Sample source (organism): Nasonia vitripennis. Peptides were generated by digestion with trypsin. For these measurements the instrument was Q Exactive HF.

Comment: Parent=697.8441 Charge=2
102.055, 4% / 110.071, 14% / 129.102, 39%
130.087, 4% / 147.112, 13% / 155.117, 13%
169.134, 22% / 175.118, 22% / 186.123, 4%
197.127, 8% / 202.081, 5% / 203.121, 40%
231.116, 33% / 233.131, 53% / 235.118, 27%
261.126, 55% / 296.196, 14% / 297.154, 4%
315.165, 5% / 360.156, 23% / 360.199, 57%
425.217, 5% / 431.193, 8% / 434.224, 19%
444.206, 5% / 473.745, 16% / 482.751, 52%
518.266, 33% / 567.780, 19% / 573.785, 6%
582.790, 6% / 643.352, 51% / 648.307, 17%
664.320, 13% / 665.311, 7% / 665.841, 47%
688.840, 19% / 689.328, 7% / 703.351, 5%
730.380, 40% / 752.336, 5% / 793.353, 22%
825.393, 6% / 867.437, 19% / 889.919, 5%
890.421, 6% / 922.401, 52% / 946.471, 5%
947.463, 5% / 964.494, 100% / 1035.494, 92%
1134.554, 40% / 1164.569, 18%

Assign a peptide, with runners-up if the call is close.
VMEAPHSPQSVGR
Probability: 99%

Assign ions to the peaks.
y1+ (175.118), y6+ (643.352), y7+ (730.380), y8+ (867.437), y8++ (434.224), y9+ (964.494), y9++ (482.751), y10++ (518.266), y11+ (1164.569), y11++ (582.790), y12++ (648.307), b2+ (231.116), b3+ (360.156), b4+ (431.193), b6+ (665.311), b7+ (752.336), y8-H2O++ (425.217), y9-H2O+ (946.471), y9-NH3+ (947.463), y9-H2O++ (473.745), y11-H2O++ (573.785), a2+ (203.121), precursor-H2O++ (688.840), precursor-NH3++ (689.328), internal-PH (235.118), internal-QSV-H2O (297.154), internal-QSV (315.165), immonium E (102.055), immonium H (110.071)

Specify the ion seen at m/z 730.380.
For m/z 730.380, the assignment is y7+: the last 7 residues (SPQSVGR), charge 1+.